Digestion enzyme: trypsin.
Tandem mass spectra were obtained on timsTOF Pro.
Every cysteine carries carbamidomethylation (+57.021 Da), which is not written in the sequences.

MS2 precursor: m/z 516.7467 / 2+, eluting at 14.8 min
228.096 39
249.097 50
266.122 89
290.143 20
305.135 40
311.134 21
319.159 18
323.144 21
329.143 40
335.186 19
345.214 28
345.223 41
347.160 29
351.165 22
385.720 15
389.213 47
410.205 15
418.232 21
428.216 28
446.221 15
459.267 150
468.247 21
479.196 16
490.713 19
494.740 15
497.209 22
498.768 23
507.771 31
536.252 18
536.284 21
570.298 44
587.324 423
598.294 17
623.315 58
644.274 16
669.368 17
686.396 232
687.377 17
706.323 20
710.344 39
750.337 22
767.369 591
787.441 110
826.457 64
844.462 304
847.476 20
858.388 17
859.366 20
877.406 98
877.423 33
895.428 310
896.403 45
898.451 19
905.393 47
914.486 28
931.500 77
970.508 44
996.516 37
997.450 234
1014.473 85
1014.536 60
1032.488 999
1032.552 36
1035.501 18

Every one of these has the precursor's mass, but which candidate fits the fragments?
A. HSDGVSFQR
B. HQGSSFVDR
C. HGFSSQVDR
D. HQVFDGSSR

Best fit: B
A count of matched b and y ions gives 2 for A, 12 for B, 5 for C and 4 for D.

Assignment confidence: 99%
Fragment assignments: 1032.488: precursor+ | 767.369: y7+ | 895.428: y8+ | 266.122: b2+ | 623.315: y5+ | 249.097: b2-NH3+ | 389.213: y3+ | 305.135: b3-H2O+ | 710.344: y6+ | 877.423: y8-H2O+ | 347.160: y6-NH3++ | 750.337: y7-NH3+ | 497.209: b5+ | 323.144: b3+ | 536.284: y4+ | 290.143: y2+ | 858.388: b8+ | 644.274: b6+ | 479.196: b5-H2O+
Likely also present: TSGTVQNAVR/2 at m/z 516.78, with 345.223: y3+ | 446.221: b5+ | 459.267: y4+ | 587.324: y5+ | 686.396: y6+ | 787.441: y7+ | 844.462: y8+ | 931.500: y9+